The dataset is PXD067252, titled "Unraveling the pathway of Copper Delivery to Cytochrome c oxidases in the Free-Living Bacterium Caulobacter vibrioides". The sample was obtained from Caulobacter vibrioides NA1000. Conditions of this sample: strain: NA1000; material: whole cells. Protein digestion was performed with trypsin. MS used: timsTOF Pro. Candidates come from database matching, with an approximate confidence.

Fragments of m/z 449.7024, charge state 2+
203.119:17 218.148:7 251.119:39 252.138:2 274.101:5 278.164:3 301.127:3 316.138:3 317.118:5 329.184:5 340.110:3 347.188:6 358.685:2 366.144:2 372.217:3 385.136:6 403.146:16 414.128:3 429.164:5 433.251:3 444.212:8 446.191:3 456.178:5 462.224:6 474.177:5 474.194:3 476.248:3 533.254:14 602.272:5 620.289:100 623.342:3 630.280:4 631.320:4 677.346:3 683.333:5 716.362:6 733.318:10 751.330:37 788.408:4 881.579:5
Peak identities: y2 (218.148), y3 (347.188), y4 (462.224), y5 (533.254), y6 (620.289), y7 (751.330), b3 (366.144), y3-H2O (329.184), y4-H2O (444.212), y6-H2O (602.272), y7-H2O (733.318), a2 (251.119), int(SAD) (274.101), int(SADE) (403.146)
Peptide call: FMSADEAK (high, 99%)
Mods: none | Chemical formula: C38H59N9O14S | Mass error: +0.0 ppm | Matched intensity: 70% | Protein: ATP-dependent Clp protease proteolytic subunit (clpP, B8GX16) | Taxon: Caulobacter vibrioides | Residues the ladder does not order: A7-K8